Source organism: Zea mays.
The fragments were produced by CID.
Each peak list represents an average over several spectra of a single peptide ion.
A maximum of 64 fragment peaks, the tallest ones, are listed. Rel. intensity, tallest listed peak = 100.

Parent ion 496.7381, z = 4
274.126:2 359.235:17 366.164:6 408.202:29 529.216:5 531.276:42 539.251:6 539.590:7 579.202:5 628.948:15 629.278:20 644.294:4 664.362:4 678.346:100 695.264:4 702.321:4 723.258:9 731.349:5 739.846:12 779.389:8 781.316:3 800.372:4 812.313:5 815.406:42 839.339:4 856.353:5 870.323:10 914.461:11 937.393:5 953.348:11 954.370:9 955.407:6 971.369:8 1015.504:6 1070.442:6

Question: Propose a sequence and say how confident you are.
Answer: VDGPHGDGSFTVHFGDLAR
Estimated confidence: 99%
Alternatives: none

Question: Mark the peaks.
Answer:
m/z 359.235: y(3)
m/z 408.202: y(7)++
m/z 531.276: y(5)
m/z 539.251: y(15)+++
m/z 539.590: y(15)+++ 13C
m/z 628.948: y(18)+++
m/z 629.278: y(18)+++ 13C
m/z 678.346: y(6)
m/z 702.321: y(13)-H2O++
m/z 731.349: y(14)-NH3++
m/z 739.846: y(14)++
m/z 815.406: y(7)
m/z 914.461: y(8)
m/z 1015.504: y(9)
m/z 1070.442: b(11)

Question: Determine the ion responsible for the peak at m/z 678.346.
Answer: That peak, m/z 678.346, is y(6): the last 6 residues (FGDLAR), charge 1+.

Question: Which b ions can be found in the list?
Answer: b11.

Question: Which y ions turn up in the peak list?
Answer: y3, y5, y6, y7, y8, y9, y14, y15 and y18.

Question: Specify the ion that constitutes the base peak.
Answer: Identity of m/z 678.346: y(6) - the last 6 residues (FGDLAR), charge 1+.